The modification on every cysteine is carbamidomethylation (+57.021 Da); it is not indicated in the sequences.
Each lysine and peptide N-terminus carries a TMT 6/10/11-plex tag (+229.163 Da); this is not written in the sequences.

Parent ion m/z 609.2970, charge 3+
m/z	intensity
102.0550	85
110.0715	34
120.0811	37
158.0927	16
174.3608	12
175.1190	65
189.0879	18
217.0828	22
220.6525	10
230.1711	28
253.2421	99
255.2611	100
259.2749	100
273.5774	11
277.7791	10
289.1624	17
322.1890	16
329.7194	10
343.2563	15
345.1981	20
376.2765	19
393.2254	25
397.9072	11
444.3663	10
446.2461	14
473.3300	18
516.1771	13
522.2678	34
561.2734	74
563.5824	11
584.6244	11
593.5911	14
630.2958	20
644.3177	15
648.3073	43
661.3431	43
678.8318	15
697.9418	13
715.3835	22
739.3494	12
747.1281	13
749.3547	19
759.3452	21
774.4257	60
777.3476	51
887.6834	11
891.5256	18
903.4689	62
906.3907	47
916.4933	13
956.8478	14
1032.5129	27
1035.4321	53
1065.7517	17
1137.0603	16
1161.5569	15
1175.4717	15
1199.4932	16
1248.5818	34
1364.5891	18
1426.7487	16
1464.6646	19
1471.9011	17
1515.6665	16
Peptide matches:
#1 DTDSEEELREAFR | more likely than not
#2 DTDSEEEIREAFR | less likely
Measured neutral mass: 1824.869 Da
Explained peaks, assuming the first: imm(E) = 102.0550, imm(F) = 120.0811, y1-17 = 158.0927, y1 = 175.1190, internal TD-28 = 189.0879, internal TD = 217.0828, whole tag = 230.1711, y2 = 322.1890, b1 = 345.1981, y3 = 393.2254, b2 = 446.2461, y4 = 522.2678, b3 = 561.2734, b4-18 = 630.2958, b4 = 648.3073, y5-17 = 661.3431, a5 = 749.3547, b5-18 = 759.3452, y6-17 = 774.4257, b5 = 777.3476, y7-17 = 903.4689, b6 = 906.3907, y8-17 = 1032.5129, b7 = 1035.4321, y9-17 = 1161.5569, y10-17 = 1248.5818, y12-17 = 1464.6646

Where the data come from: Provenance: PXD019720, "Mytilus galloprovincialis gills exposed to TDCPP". Sample origin: Mytilus galloprovincialis. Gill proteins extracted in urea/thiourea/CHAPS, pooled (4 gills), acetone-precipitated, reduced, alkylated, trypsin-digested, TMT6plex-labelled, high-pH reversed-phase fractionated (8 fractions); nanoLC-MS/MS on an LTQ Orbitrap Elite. The proteins had been digested by trypsin. Which instrument? LTQ Orbitrap Elite.